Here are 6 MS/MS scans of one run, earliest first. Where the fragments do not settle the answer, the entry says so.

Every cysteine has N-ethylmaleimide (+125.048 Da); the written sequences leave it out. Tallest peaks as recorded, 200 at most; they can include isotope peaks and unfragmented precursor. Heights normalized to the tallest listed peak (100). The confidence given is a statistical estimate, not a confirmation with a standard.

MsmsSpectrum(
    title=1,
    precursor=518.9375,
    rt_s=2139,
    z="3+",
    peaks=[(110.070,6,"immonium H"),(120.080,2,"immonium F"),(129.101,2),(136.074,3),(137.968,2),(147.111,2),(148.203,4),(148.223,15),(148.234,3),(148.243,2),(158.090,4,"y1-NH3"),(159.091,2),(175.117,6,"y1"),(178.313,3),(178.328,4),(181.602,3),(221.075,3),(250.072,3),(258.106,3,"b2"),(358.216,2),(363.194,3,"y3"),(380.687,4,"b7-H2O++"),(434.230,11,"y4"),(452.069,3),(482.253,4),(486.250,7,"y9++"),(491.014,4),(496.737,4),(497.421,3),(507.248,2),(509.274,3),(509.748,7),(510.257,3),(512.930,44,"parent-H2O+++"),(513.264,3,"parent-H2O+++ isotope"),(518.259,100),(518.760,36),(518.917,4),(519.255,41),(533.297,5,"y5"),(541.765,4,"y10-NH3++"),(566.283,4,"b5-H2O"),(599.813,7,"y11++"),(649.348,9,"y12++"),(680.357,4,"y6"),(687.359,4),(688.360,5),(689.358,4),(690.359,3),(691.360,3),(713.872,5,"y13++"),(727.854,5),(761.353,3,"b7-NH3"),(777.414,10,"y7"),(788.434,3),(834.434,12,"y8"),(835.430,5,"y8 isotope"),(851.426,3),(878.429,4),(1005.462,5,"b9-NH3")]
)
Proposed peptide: QEVVQHGPFVATSR
ID confidence: secure, 99%

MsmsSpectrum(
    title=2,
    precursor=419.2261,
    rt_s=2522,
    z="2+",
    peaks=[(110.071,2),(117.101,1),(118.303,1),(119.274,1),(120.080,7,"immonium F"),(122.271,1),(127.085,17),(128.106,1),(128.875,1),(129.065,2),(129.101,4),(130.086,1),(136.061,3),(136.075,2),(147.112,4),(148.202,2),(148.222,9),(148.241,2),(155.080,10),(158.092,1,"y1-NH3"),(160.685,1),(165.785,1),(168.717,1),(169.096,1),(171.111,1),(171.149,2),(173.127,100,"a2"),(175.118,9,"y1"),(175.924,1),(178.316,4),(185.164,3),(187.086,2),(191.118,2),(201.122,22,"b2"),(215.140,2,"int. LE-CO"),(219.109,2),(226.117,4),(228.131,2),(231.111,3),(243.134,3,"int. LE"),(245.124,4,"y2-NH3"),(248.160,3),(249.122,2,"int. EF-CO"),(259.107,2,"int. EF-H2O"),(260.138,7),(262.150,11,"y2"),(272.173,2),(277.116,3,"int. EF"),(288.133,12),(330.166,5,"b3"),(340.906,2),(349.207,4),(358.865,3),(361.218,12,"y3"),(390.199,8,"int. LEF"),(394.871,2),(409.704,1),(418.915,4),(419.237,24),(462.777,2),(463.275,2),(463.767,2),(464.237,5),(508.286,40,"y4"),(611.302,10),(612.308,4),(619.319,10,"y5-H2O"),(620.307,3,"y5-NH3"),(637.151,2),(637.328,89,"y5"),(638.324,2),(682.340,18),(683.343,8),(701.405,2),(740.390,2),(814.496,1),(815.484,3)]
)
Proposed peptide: SLEFVSR
ID confidence: favoured, 80%

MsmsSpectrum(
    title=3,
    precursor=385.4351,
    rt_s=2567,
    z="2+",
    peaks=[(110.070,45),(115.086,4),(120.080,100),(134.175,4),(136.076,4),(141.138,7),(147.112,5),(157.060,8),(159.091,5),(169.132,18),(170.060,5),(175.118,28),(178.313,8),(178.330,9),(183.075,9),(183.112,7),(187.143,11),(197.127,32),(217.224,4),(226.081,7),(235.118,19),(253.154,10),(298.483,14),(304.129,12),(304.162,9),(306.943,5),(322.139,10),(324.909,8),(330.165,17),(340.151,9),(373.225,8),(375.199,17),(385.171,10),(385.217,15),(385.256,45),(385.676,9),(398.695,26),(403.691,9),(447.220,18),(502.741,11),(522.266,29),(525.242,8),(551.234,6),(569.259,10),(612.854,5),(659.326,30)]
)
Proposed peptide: unknown

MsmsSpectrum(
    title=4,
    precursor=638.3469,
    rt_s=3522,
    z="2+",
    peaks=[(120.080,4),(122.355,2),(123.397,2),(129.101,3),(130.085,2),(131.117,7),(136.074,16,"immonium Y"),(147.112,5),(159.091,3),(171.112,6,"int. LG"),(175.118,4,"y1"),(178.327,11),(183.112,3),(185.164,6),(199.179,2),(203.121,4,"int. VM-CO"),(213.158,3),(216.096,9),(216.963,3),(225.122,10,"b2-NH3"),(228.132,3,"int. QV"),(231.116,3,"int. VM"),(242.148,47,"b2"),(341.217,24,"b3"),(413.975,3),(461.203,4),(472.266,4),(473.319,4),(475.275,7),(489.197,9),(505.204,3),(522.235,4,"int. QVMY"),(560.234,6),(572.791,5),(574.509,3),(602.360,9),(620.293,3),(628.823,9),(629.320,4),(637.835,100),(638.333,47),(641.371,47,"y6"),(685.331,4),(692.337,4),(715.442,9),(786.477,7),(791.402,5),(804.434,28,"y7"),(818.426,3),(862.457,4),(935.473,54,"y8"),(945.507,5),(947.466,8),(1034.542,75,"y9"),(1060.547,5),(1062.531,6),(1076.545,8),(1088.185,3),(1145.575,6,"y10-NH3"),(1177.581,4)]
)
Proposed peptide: IQVMYPAQLGR
ID confidence: probable, 95%

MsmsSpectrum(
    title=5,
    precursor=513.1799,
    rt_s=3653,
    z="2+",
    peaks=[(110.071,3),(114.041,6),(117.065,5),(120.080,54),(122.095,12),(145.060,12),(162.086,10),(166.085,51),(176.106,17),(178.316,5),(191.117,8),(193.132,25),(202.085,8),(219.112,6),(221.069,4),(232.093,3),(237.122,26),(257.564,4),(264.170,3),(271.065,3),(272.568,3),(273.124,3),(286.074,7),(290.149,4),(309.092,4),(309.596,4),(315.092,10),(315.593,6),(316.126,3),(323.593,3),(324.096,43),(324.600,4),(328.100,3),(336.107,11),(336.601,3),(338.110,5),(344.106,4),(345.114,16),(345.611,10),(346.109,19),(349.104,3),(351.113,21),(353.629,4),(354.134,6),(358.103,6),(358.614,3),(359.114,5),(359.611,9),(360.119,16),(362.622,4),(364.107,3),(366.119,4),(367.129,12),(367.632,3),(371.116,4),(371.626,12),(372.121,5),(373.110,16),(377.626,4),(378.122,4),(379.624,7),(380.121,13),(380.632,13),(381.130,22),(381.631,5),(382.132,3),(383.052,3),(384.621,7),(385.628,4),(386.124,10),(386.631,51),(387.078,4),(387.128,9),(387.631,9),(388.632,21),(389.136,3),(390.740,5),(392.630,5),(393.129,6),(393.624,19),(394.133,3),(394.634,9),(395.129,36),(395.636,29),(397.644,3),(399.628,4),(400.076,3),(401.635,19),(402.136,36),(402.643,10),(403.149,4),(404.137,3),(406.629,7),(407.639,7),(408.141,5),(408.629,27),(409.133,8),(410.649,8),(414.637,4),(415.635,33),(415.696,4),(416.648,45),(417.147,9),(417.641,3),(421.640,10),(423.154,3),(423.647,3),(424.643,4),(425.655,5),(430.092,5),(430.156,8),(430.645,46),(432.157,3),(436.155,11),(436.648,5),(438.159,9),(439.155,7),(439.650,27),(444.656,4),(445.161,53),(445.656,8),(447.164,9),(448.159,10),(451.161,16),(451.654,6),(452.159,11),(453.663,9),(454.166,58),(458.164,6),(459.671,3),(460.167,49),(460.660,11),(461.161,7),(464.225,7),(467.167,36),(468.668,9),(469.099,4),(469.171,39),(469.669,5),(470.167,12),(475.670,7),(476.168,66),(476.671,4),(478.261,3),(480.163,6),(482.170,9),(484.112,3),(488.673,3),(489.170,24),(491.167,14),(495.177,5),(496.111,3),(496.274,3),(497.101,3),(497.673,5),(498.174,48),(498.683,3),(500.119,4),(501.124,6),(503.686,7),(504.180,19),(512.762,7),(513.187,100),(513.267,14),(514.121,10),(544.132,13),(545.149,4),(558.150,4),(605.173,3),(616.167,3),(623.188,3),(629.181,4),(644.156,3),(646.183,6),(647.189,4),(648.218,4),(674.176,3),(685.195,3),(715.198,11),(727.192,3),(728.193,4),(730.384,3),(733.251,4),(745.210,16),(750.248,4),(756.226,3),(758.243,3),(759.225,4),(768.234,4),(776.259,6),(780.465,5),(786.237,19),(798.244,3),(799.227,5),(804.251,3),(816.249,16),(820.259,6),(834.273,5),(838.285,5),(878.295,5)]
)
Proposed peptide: unassigned

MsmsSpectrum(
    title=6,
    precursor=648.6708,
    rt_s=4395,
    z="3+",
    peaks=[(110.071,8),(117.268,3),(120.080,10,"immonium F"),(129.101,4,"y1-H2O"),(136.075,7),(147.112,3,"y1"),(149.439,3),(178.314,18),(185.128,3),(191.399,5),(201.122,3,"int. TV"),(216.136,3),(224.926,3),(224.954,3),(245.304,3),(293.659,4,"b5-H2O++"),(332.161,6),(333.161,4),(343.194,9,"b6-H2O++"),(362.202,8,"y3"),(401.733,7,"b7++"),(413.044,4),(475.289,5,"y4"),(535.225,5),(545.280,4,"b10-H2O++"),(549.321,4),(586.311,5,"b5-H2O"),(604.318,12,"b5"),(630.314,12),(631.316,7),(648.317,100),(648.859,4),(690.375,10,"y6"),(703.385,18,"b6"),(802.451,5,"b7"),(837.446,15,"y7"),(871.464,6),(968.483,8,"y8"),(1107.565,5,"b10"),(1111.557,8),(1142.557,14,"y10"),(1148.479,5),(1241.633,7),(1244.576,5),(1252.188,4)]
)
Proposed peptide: RFAQTVVSSMFNTITNK
ID confidence: secure, 98%

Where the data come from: Organisms in this study: Yarrowia lipolytica and Rhodotorula toruloides. Conditions of this sample: strain: IFO0880; material: cells; method: label-free data-dependent acquisition, Orbitrap Fusion Lumos. The proteins underwent trypsin digestion. Peptide fragmentation: HCD.